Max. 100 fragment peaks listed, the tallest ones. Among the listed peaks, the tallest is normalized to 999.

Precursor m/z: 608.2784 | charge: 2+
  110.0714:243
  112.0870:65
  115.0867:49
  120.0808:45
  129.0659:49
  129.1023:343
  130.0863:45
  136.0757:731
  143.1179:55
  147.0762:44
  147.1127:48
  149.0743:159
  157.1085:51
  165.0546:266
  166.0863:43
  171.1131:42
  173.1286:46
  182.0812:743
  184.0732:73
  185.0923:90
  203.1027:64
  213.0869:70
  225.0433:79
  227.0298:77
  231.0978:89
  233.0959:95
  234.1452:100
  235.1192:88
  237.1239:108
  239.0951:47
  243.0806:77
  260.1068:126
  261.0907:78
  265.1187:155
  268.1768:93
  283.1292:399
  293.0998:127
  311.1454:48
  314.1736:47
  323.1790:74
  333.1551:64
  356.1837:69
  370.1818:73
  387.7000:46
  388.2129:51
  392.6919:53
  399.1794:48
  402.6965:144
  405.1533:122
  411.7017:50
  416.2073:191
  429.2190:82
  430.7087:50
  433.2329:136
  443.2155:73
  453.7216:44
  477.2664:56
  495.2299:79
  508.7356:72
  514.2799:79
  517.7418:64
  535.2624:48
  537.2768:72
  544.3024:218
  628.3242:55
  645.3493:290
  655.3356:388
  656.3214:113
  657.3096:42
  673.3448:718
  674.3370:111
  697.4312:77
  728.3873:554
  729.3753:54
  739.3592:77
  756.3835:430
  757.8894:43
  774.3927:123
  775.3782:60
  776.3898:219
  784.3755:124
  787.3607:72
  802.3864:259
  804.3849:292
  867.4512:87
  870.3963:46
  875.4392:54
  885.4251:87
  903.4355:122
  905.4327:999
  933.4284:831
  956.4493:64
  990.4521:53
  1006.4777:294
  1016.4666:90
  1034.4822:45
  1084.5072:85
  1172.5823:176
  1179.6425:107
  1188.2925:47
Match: MQRKEMETY
Confidence in the match: secure, 99%
Not ruled out: none close
Modified residues: none; Molecular formula: C50H82N14O17S2; Calculated monoisotopic mass: 1214.5424 Da; Precursor mass error: -0.1 ppm; Share of listed intensity explained: 52%; Cleavages seen: 8 of 8; Species: Homo sapiens; Observed mass: 1214.542 Da
Peak annotations: y1 at 182.0812, y2 at 283.1292, y7 at 956.4493, y8 at 1084.5072, b2 at 260.1068, b3 at 416.2073, b4 at 544.3024, b5 at 673.3448, b6 at 804.3849, b6(2+) at 402.6965, b7 at 933.4284, b8 at 1034.4822, b8(2+) at 517.7418, y2-H2O at 265.1187, b2-NH3 at 243.0806, b3-NH3 at 399.1794, b5-H2O at 655.3356, b5-NH3 at 656.3214, b6-NH3 at 787.3607, b8-H2O at 1016.4666, b8-H2O(2+) at 508.7356, a3 at 388.2129, a5 at 645.3493, a6 at 776.3898, a7 at 905.4327, a8 at 1006.4777, immonium R-NH3 at 112.0870, immonium Y at 136.0757

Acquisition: Sample: Homo sapiens. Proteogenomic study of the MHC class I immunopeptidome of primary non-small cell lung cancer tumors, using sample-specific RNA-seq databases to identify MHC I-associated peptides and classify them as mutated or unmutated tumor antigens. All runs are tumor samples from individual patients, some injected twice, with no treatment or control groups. Conditions of this sample: material: lung tumor tissue; clinical group: non-small cell lung carcinoma; extract: MHC class I immunoprecipitation (W6/32), eluted peptides. No enzymatic digestion preceded the measurement of these peptides. Analysis was carried out on orbitrap.